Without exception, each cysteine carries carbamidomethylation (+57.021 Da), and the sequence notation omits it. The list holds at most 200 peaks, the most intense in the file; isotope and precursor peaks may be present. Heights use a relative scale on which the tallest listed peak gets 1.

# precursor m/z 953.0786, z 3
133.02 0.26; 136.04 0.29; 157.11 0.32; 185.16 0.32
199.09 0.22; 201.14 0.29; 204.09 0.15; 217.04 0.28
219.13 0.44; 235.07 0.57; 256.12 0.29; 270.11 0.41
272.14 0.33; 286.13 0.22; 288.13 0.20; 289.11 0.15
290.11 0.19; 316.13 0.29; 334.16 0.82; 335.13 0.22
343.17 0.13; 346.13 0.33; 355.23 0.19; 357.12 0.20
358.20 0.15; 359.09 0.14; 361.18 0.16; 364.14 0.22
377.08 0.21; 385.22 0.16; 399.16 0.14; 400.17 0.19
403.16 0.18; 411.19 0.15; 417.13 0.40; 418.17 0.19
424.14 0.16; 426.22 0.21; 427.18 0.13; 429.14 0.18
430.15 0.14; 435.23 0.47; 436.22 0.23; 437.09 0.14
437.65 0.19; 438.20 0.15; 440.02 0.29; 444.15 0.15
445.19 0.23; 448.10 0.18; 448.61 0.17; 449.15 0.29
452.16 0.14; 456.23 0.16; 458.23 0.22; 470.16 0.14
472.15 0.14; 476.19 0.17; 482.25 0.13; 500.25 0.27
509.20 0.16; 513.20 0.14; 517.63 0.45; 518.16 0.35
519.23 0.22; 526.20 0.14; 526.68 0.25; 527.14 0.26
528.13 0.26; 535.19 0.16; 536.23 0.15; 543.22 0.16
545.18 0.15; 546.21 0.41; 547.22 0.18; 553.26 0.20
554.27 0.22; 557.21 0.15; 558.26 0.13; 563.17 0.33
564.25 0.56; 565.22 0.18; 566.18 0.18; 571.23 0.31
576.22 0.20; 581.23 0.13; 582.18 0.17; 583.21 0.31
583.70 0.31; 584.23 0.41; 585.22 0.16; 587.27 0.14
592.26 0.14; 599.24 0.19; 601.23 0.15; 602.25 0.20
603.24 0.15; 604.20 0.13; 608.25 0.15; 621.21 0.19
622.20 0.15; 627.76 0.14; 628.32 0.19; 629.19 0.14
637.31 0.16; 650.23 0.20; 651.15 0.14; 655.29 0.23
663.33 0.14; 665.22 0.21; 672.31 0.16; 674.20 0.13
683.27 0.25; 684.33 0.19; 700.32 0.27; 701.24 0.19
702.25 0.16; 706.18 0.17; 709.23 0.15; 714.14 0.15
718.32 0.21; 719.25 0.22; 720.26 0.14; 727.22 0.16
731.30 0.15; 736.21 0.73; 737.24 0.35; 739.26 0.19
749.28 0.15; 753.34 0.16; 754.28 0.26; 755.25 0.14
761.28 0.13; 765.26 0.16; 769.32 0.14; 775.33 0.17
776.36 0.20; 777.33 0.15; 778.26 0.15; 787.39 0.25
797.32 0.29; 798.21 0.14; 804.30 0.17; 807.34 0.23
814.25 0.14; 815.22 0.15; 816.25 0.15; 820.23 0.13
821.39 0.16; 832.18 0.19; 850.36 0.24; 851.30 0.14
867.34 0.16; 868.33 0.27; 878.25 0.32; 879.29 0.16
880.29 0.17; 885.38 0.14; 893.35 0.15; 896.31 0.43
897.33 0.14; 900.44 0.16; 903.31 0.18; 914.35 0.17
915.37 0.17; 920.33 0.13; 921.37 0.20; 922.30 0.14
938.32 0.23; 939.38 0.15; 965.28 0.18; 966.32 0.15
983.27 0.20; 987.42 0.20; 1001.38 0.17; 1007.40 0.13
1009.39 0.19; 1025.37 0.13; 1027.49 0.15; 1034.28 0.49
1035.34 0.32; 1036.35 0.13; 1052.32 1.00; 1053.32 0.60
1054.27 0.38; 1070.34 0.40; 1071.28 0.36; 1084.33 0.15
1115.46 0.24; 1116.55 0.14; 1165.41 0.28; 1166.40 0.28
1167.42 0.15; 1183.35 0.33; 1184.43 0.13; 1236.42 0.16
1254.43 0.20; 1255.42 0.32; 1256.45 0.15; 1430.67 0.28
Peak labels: 219.13 y2; 290.11 y3; 361.18 y4; 235.07 b2; 334.16 b3; 435.23 b4; 564.25 b5; 621.21 b6; 896.31 b8; 983.27 b9; 1070.34 b10; 1254.43 b12; 201.14 y2-H2O; 343.17 y4-H2O; 217.04 b2-H2O; 316.13 b3-H2O; 417.13 b4-H2O; 546.21 b5-H2O; 878.25 b8-H2O; 1052.32 b10-H2O; 1165.41 b11-H2O; 736.21 b7 or b14 2+; 1183.35 b11 or b22-H2O 2+; 136.04 Y immonium; 547.22 b5-H2O isotope; 565.22 b5 isotope; 879.29 b8-H2O isotope; 897.33 b8 isotope; 1053.32 b10-H2O isotope
Proposed peptide: M[Oxidation]SVTEGDCSSLASECAGYFDTVIAAIS
Match confidence: 99%
PTMs: oxidation on M1; Theoretical neutral mass: 2856.2140 Da; Mass error: -0.0 ppm; Intensity explained: 24%; Backbone bonds with an ion: 12 of 26; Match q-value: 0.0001; Protein match: Phycobilisome protein (Tery_0998, Q117E8); Residues: 151-177; Residues whose order the peaks leave open: M1-S2, D7-C8, L11-A12, S13-I23, I26-S27

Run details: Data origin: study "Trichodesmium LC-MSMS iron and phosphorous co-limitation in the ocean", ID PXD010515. The analysed material came from Trichodesmium erythraeum IMS101. Recorded for this sample: strain: IMS101. Proteins were cut into peptides with trypsin. Run on Orbitrap Fusion. Fragments were measured at unit resolution, so match them within 0.5 m/z.